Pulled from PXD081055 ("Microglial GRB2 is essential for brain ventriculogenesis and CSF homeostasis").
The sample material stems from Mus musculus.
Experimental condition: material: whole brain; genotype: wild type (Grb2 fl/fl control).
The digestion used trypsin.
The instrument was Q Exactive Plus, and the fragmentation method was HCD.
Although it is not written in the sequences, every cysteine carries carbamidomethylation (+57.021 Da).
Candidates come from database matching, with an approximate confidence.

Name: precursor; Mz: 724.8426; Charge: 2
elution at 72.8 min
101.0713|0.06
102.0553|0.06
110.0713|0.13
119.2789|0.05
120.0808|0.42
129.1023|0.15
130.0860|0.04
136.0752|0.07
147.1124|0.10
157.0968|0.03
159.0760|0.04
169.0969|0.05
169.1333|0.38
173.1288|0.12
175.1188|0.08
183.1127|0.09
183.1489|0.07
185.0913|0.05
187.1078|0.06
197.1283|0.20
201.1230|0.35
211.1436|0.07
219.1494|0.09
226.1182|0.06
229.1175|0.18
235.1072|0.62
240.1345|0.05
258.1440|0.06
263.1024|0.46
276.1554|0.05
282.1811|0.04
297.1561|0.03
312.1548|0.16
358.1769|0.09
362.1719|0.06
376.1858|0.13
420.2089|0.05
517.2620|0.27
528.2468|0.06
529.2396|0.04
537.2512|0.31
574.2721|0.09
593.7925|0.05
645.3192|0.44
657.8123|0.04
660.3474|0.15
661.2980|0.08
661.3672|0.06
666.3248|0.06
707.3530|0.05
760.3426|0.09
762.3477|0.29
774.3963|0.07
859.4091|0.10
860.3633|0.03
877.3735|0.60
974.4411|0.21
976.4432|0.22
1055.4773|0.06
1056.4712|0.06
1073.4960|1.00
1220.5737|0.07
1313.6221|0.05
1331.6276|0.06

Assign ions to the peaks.
175.1188: y1 +R
574.2721: y5
661.2980: y6 +S
762.3477: y7 +T
877.3735: y8 +D
976.4432: y9 +V
1073.4960: y10 +P
537.2512: y10^2
593.7925: y11^2 +L
263.1024: b2 +DF
376.1858: b3 +L
1055.4773: y10-H2O
1056.4712: y10-NH3
528.2468: y10-H2O^2
358.1769: b3-H2O
235.1072: a2
169.1333: PV-CO internal
183.1489: LP-CO internal
197.1283: PV internal
211.1436: LP internal
312.1548: PVD internal
120.0808: Imm-F

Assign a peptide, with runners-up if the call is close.
DFLPVDTSNNNGR (confidence 99%)